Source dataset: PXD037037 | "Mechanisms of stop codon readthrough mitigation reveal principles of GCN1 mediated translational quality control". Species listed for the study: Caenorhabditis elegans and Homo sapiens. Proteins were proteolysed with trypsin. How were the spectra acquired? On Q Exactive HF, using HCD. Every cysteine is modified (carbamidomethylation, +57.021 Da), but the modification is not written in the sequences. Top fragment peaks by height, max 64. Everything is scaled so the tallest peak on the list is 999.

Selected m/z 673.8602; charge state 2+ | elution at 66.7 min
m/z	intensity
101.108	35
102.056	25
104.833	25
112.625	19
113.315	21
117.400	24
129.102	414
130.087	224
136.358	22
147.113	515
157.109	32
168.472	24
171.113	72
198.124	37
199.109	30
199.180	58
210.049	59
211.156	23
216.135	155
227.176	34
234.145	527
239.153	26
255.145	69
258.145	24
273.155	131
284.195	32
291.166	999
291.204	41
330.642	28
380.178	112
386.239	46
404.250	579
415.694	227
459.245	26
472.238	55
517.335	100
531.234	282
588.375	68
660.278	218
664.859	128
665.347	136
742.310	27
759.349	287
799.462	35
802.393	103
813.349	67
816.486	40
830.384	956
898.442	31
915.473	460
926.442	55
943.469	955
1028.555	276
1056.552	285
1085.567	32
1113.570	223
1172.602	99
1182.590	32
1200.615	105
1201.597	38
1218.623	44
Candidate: RVCDEVAIIGSK 99%
PTMs: only the fixed ones
Error: +2.6 ppm
Share of listed intensity explained: 94%
Cleavages seen: 8 of 11
From protein: Small ribosomal subunit protein eS17 (rps-17, O01692)
Position in protein: 33-44
Protein's organism: Caenorhabditis elegans
Stretches of unproven order: R1-D4
Fragment annotation:
101.108	35	imm. K
102.056	25	imm. E
104.833	25	n/a
112.625	19	n/a
113.315	21	n/a
117.400	24	n/a
129.102	414	y1-18
130.087	224	y1-17
136.358	22	n/a
147.113	515	y1
157.109	32	n/a
168.472	24	n/a
171.113	72	int(VA)
198.124	37	n/a
199.109	30	n/a
199.180	58	int(II-28)
210.049	59	n/a
211.156	23	n/a
216.135	155	y2-18
227.176	34	int(II)
234.145	527	y2
239.153	26	b2-17
255.145	69	n/a
258.145	24	int(IGS)
273.155	131	y3-18
284.195	32	int(VAI)
291.166	999	y3
291.204	41	n/a
330.642	28	n/a
380.178	112	b6^2
386.239	46	y4-18
404.250	579	y4
415.694	227	b7^2
459.245	26	n/a
472.238	55	b8^2
517.335	100	y5
531.234	282	b4
588.375	68	y6
660.278	218	b5
664.859	128	precursor-18^2
665.347	136	precursor-17^2
742.310	27	b6-17
759.349	287	b6
799.462	35	y8-17
802.393	103	a7
813.349	67	b7-17
816.486	40	y8
830.384	956	b7
898.442	31	n/a
915.473	460	a8
926.442	55	b8-17
943.469	955	b8
1028.555	276	a9
1056.552	285	b9
1085.567	32	n/a
1113.570	223	b10
1172.602	99	y11-18
1182.590	32	b11-18
1200.615	105	b11
1201.597	38	n/a
1218.623	44	n/a